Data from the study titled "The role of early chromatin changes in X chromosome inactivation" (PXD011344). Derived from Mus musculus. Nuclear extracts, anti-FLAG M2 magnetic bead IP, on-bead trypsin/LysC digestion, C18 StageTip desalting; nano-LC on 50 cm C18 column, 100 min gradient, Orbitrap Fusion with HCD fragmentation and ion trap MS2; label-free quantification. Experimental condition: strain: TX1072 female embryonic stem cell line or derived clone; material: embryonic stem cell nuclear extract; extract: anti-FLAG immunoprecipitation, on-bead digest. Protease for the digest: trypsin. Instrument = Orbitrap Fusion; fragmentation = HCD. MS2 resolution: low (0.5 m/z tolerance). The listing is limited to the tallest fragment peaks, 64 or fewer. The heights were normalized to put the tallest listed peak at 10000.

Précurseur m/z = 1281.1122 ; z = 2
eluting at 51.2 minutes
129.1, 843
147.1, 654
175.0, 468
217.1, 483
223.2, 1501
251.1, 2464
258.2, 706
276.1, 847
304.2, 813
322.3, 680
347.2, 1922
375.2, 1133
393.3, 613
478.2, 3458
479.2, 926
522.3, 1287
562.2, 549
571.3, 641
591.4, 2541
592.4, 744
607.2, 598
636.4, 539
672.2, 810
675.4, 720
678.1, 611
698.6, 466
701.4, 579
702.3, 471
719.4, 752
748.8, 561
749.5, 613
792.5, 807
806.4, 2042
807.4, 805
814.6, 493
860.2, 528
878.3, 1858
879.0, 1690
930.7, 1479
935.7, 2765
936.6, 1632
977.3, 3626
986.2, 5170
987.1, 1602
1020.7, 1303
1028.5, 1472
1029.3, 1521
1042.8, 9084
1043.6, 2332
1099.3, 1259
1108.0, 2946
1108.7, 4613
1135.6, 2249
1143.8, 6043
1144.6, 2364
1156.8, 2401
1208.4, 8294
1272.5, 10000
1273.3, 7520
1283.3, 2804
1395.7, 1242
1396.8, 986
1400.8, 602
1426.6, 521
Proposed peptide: HLAAENRLTEMETMQSQLMAEK 99%
Mods: none; Formula: C105H177N31O37S3; Calculated monoisotopic mass: 2560.2084 Da; Matched intensity: 60%; Cleavages seen: 15 of 21; From protein: Myosin-9 (Myh9, Q8VDD5); Protein's organism: Mus musculus; Order not shown by the fragments: H1-L2, L8-E10, M11-E12, T13-Q15
Annotated peaks: 129.1: y1-H2O+ | 147.1: y1+ | 223.2: a2+ | 251.1: b2+ | 258.2: y2-H2O+ | 276.1: y2+ | 304.2: b3-H2O+ | 322.3: b3+ | 347.2: y3+ | 375.2: b4-H2O+ | 393.3: b4+ | 478.2: y4+ | 479.2: y4+ M+1 | 522.3: b5+ | 591.4: y5+ | 592.4: y5+ M+1 | 636.4: b6+ | 701.4: y6-H2O+ | 719.4: y6+ | 792.5: b7+ | 806.4: y7+ | 807.4: y7+ M+1 | 986.2: b17++ | 1020.7: y17++ | 1042.8: b18++ | 1108.0: b19++ | 1135.6: b10+ | 1143.8: b20++ | 1208.4: b21++ | 1272.5: precursor-H2O++ | 1395.7: b12+ | 1396.8: b12+ M+1 | 1426.6: y12+